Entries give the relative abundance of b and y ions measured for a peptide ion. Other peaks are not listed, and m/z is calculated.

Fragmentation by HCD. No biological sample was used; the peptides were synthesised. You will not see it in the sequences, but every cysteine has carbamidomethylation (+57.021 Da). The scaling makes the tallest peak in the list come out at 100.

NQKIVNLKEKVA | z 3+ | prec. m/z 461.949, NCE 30
    189.12 [20.0] <y2>
    243.11 [31.0] <b2>
    287.68 [4.0] <y5++>
    317.22 [9.0] <y3>
    344.22 [14.0] <y6++>
    371.20 [8.0] <b3>
    401.25 [14.0] <y7++>
    446.26 [19.0] <y4>
    450.78 [27.0] <y8++>
    484.29 [19.0] <b4>
    507.32 [42.0] <y9++>
    534.31 [10.0] <b9++>
    571.37 [100.0] <y10++>
    574.36 [31.0] <y5>
    583.36 [12.0] <b5>
    598.36 [17.0] <b10++>
    635.40 [6.0] <y11++>
    647.90 [5.0] <b11++>
    687.44 [6.0] <y6>
    697.40 [9.0] <b6>
    801.48 [13.0] <y7>
    810.48 [7.0] <b7>
    900.55 [11.0] <y8>
    1013.64 [5.0] <y9>

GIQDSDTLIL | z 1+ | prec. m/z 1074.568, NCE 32
    171.11 [25.0] <b2>
    245.19 [8.0] <y2>
    299.17 [47.0] <b3>
    414.20 [43.0] <b4>
    501.23 [31.0] <b5>
    616.26 [31.0] <b6>
    717.30 [100.0] <b7>
    830.39 [61.0] <b8>
    943.47 [11.0] <b9>

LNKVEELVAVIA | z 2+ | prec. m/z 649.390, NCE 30
    203.14 [81.0] <y2>
    228.13 [5.0] <b2>
    302.21 [4.0] <y3>
    356.23 [6.0] <b3>
    373.24 [4.0] <y4>
    413.74 [10.0] <b7++>
    455.30 [6.0] <b4>
    463.27 [36.0] <b8++>
    498.79 [46.0] <b9++>
    548.32 [8.0] <b10++>
    584.34 [5.0] <b5>
    713.38 [12.0] <b6>
    826.47 [28.0] <b7>
    925.54 [29.0] <b8>
    996.57 [100.0] <b9>
    1095.64 [65.0] <b10>

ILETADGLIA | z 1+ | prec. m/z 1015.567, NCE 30
    203.14 [6.0] <y2>
    227.18 [65.0] <b2>
    356.22 [37.0] <b3>
    457.27 [14.0] <b4>
    528.30 [14.0] <b5>
    643.33 [21.0] <b6>
    700.35 [100.0] <b7>
    813.44 [37.0] <b8>
    926.52 [10.0] <b9>

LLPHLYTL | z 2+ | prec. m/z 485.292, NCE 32
    132.10 [49.0] <y1>
    227.18 [42.0] <b2>
    233.15 [46.0] <y2>
    396.21 [6.0] <y3>
    461.29 [18.0] <b4>
    509.30 [3.0] <y4>
    574.37 [15.0] <b5>
    646.36 [18.0] <y5>
    737.43 [15.0] <b6>
    743.41 [100.0] <y6>
    838.48 [10.0] <b7>
    856.49 [7.0] <y7>

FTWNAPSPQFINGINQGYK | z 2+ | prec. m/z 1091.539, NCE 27
    147.11 [3.0] <y1>
    249.12 [3.0] <b2>
    310.18 [2.0] <y2>
    367.20 [8.0] <y3>
    435.20 [3.0] <b3>
    495.26 [4.0] <y4>
    549.25 [11.0] <b4>
    609.30 [19.0] <y5>
    620.28 [40.0] <b5>
    689.86 [14.0] <y12++>
    717.34 [1.0] <b6>
    722.38 [3.0] <y6>
    733.38 [2.0] <y13++>
    779.40 [12.0] <y7>
    781.90 [34.0] <y14++>
    804.37 [4.0] <b7>
    817.42 [18.0] <y15++>
    874.44 [3.0] <y16++>
    893.45 [26.0] <y8>
    967.48 [10.0] <y17++>
    1006.53 [10.0] <y9>
    1029.48 [2.0] <b9>
    1153.60 [12.0] <y10>
    1176.55 [2.0] <b10>
    1281.66 [2.0] <y11>
    1289.63 [2.0] <b11>
    1378.71 [38.0] <y12>
    1465.74 [7.0] <y13>
    1562.80 [100.0] <y14>
    1633.83 [10.0] <y15>
    1747.88 [4.0] <y16>